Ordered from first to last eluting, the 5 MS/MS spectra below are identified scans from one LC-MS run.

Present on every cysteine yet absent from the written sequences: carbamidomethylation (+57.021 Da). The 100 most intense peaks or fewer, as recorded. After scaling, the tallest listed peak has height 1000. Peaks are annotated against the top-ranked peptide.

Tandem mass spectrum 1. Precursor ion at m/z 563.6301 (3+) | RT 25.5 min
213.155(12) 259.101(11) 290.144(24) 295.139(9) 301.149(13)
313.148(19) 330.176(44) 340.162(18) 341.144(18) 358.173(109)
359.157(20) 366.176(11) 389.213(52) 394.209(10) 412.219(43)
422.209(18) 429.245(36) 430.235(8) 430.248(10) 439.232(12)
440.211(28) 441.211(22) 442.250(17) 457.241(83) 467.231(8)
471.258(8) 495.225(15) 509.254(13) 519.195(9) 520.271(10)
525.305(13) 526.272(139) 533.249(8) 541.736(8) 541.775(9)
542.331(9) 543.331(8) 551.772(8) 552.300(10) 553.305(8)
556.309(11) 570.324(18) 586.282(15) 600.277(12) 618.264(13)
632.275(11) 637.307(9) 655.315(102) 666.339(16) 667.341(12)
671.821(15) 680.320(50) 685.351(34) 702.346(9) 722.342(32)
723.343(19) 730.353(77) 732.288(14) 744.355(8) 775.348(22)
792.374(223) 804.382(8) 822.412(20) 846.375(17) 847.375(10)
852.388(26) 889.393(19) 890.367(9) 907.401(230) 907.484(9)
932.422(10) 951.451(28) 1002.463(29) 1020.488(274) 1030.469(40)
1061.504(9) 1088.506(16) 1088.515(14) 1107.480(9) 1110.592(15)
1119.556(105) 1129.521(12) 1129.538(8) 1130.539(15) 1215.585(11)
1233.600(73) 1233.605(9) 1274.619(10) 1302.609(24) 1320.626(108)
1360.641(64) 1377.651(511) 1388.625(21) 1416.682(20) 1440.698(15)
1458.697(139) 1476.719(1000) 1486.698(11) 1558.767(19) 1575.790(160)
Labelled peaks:
ion	m/z
y2 +DR	290.144
y3 +V	389.213
y4 +H	526.272
y5 +E	655.315
y6 +H	792.374
y7 +D	907.401
y8 +I	1020.488
y9 +V	1119.556
y10 +N	1233.600
y11 +S	1320.626
y12 +G	1377.651
y13 +V	1476.719
y14 +V	1575.790
b6	570.324
y5-H2O	637.307
y6-NH3	775.348
y7-H2O	889.393
y7-NH3	890.367
y9-NH3^2+	551.772
y10-H2O	1215.585
y11-H2O	1302.609
y12-H2O^2+	680.320
y13-H2O	1458.697
y13-NH3^2+	730.353
y14-NH3	1558.767
a6	542.331
GSN internal	259.101
SNV internal	301.149
VGSN internal	358.173
IDH internal	366.176
DHEH internal	519.195
Match: IVVGSNVIDHEHVDR
Chance of being right: 99%
Modifications: none
Chemical formula: C72H117N23O24
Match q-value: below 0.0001
Observed mass: 1687.868 Da

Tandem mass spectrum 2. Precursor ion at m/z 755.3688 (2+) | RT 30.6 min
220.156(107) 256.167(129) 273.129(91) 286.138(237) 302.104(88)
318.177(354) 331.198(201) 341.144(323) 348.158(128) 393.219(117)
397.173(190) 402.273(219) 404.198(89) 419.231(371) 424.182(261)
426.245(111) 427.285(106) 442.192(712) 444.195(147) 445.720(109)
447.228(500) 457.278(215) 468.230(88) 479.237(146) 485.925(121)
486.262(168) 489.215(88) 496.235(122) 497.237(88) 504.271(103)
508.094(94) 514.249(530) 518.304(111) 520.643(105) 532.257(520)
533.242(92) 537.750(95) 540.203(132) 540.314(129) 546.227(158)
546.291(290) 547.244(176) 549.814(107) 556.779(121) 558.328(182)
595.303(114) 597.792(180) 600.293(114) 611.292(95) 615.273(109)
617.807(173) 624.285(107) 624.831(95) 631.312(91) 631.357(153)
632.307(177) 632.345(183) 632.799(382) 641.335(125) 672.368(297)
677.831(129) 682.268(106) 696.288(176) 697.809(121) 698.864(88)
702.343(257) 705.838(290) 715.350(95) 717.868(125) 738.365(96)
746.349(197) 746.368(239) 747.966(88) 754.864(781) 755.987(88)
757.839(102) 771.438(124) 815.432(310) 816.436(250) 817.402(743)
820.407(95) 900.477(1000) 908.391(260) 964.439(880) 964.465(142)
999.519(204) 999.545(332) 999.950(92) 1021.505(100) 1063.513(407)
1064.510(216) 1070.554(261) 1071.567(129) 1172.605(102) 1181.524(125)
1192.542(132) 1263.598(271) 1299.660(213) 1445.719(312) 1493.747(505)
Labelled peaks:
ion	m/z
y4	402.273
y7 +DND	746.368
y8 +A	817.402
y9 +M[Oxidation]	964.439
y10 +V	1063.513
y10^2+	532.257
y11 +E	1192.542
y12 +A	1263.598
y12^2+	632.307
y13^2+ +F	705.838
b3 +VFA	318.177
b4 +E	447.228
b5 +V	546.291
b7-H2O	746.349
a4	419.231
AAL internal	256.167
FAE internal	348.158
y10 M+1	1064.510
Match: VFAEVM[Oxidation]ADNDAALK
Chance of being right: 99%
Modifications: oxidation on M6
Chemical formula: C65H104N16O23S
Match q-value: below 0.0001
Observed mass: 1508.723 Da

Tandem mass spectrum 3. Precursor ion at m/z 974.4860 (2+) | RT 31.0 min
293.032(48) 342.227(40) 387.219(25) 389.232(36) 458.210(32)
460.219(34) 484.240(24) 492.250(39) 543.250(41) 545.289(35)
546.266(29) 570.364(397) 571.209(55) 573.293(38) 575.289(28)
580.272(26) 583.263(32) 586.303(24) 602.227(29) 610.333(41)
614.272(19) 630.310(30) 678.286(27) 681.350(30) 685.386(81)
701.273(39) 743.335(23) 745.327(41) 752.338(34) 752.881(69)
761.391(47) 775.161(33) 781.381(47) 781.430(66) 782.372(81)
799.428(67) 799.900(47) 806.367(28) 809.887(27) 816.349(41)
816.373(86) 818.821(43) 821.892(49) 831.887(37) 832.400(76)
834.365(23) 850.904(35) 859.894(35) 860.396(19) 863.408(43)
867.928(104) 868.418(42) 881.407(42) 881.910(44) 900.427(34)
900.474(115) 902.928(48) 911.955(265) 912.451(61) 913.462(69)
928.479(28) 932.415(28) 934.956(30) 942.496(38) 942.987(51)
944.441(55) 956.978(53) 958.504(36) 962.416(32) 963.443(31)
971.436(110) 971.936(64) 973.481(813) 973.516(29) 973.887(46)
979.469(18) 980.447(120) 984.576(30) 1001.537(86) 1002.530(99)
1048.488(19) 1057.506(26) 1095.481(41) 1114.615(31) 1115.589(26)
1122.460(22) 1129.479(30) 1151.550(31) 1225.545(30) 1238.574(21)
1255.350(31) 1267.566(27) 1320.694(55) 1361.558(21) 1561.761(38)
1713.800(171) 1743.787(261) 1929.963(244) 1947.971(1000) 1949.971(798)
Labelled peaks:
ion	m/z
y6	570.364
y7 +D	685.386
y8 +N	799.428
y9 +T	900.474
y10 +T	1001.537
y11 +L	1114.615
y15^2+	752.881
y16 +G	1561.761
y16^2+	781.381
y17^2+ +T	831.887
b4	387.219
b6 +GE	573.293
b7 +G	630.310
b9 +GM[Oxidation]	834.365
b11 +LT	1048.488
y8-H2O	781.430
y17-CH4SO^2+	799.900
b9-H2O	816.349
b18-NH3	1713.800
a6	545.289
a9	806.367
precursor-CH4SO^2+	942.496
precursor	1947.971
Match: TLATGEGGM[Oxidation]LTTNDPALAAK
Chance of being right: 99%
Modifications: oxidation on M9
Chemical formula: C81H138N22O31S
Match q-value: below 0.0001
Observed mass: 1946.957 Da

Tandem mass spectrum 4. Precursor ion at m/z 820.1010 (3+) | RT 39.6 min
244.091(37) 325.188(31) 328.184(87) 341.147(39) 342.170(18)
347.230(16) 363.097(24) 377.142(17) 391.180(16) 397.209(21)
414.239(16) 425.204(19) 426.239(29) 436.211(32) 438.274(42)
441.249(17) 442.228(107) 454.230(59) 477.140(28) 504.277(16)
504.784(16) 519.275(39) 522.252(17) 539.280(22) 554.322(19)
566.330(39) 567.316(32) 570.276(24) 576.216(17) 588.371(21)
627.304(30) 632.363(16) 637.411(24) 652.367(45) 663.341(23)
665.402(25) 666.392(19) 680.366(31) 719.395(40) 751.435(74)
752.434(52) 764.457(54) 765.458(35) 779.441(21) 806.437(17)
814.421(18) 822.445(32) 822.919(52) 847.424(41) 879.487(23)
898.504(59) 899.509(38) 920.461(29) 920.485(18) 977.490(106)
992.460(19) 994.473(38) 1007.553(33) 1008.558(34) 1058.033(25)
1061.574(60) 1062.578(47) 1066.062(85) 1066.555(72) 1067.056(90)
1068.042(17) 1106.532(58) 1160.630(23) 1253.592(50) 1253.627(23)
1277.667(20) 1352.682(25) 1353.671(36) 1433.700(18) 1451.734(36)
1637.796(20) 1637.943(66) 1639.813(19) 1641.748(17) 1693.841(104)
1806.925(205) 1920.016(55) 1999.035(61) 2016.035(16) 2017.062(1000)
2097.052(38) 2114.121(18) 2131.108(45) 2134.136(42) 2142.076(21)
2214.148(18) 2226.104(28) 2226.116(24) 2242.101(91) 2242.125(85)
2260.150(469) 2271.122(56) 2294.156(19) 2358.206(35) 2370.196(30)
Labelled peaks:
ion	m/z
y3 +EDK	391.180
y4 +K	519.275
y5 +L	632.363
y6 +S	719.395
y7 +S	806.437
y8 +N	920.461
y9 +G	977.490
y10 +E	1106.532
y11 +F	1253.592
y11^2+	627.304
y12 +V	1352.682
y13 +V	1451.734
y15 +NQ	1693.841
y15^2+	847.424
y16 +I	1806.925
y17 +I	1920.016
y18 +P	2017.062
y19 +N	2131.108
y19^2+	1066.062
y20 +E	2260.150
b3 +VVE	328.184
b4 +N	442.228
b5 +P	539.280
b6 +I	652.367
b8 +IN	879.487
b9 +Q	1007.553
y18-H2O	1999.035
y20-H2O	2242.125
b4-NH3	425.204
b5-NH3	522.252
b21-H2O	2294.156
precursor-NH3^3+	814.421
EN internal	244.091
NPI internal	325.188
ENP internal	341.147
NPII internal	438.274
NQVV internal	441.249
ENPI internal	454.230
PIINQ internal	566.330
PIINQV internal	665.402
b9 M+1	1008.558
y19^2+ M+1	1066.555
y19^2+ M+2	1067.056
Match: VVENPIINQVVFEGNSSLKEDK
Chance of being right: 99%
Modifications: none
Chemical formula: C108H176N28O37
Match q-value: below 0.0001
Observed mass: 2457.281 Da

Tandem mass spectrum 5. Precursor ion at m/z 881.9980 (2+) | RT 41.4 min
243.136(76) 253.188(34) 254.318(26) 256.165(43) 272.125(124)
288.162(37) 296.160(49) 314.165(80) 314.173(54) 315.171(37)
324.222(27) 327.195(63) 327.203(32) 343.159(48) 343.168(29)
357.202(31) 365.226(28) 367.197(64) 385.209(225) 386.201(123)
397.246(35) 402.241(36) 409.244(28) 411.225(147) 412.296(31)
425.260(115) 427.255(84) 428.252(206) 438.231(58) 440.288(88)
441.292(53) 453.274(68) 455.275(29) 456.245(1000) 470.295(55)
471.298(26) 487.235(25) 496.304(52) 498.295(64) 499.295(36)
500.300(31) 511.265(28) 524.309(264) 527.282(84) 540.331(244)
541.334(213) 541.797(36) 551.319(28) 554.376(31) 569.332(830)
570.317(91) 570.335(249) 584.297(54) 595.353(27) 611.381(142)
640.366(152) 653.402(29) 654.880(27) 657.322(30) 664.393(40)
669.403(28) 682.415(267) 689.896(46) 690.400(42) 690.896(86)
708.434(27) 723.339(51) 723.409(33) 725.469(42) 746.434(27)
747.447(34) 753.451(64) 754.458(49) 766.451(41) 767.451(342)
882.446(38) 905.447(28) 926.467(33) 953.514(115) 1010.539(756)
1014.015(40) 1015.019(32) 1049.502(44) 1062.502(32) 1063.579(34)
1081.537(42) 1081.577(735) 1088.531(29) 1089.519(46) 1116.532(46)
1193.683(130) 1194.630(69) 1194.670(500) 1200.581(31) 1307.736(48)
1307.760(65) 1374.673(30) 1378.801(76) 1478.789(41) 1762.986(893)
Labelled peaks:
ion	m/z
y3 +HLR	425.260
y4 +A	496.304
y7 +GIT	767.451
y9 +AD	953.514
y10 +G	1010.539
y11 +A	1081.577
y12 +I	1194.670
y13 +L	1307.736
y14 +A	1378.801
y14^2+	689.896
y15^2+ +L	746.434
b3 +AAE	272.125
b4 +L	385.209
b5 +A	456.245
b6 +L	569.332
b7 +I	682.415
b8 +A	753.451
y11-H2O	1063.579
b4-H2O	367.197
b5-H2O	438.231
b6-H2O	551.319
b7-H2O	664.393
a5	428.252
a6	541.334
precursor	1762.986
EL internal	243.136
AEL-H2O internal	296.160
AEL internal	314.173
ELAL internal	427.255
b6 M+1	570.335
y14^2+ M+1	690.400
b8 M+1	754.458
Match: AAELALIAGADGITAHLR
Chance of being right: 99%
Modifications: none
Chemical formula: C77H131N23O24
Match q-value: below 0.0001
Observed mass: 1761.981 Da

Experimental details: This one is from Caulobacter vibrioides NA1000. Protease used: trypsin. Acquisition instrument: timsTOF Pro.